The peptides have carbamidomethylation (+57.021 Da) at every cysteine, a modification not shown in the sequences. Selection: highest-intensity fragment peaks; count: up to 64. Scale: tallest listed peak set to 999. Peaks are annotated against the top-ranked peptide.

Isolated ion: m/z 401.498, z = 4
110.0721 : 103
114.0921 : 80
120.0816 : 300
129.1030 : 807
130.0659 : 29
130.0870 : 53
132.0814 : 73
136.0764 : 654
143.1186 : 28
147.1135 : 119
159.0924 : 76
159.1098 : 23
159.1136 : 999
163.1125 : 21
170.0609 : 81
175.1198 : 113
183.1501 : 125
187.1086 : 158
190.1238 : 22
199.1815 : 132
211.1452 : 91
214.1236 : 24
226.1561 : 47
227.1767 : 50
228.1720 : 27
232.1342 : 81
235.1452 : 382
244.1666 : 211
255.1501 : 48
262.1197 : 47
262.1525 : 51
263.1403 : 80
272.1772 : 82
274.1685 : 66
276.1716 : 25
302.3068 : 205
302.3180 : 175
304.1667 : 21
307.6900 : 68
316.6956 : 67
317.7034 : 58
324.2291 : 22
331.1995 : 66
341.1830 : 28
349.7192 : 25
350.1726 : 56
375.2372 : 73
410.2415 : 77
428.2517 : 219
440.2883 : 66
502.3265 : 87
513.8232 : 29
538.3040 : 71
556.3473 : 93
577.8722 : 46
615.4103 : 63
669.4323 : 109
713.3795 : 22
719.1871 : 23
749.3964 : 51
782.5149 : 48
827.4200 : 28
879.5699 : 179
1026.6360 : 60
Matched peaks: {"147.11": "y1", "244.17": "y2", "331.20": "y3", "428.25": "y4", "556.35": "y5", "669.43": "y6", "782.51": "y7", "879.57": "y8", "440.29": "y8^2", "1026.64": "y9", "513.82": "y9^2", "577.87": "y10^2", "187.11": "b2", "350.17": "b3", "129.10": "y1-H2O", "130.09": "y1-NH3", "226.16": "y2-H2O", "410.24": "y4-H2O", "159.11": "a2", "183.15": "internal PL-CO", "199.18": "internal LL-CO", "211.15": "internal PL", "227.18": "internal LL", "228.17": "internal VK", "235.15": "internal VY-CO", "263.14": "internal VY", "276.17": "internal KF", "324.23": "internal PLL", "538.30": "internal YVKF", "120.08": "imm. F", "136.08": "imm. Y"}
Leading candidate: SVYVKFPLLKPSPK
Assignment confidence: confident, 99%
Monoisotopic mass: 1601.9545 Da
Cleavages seen: 12 of 13
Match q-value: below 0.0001

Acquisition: Organism(s): Bos taurus. Conditions of this sample: material: in vitro matured oocytes (pool of 200). The proteins had been digested by trypsin. The spectra were recorded on Q Exactive.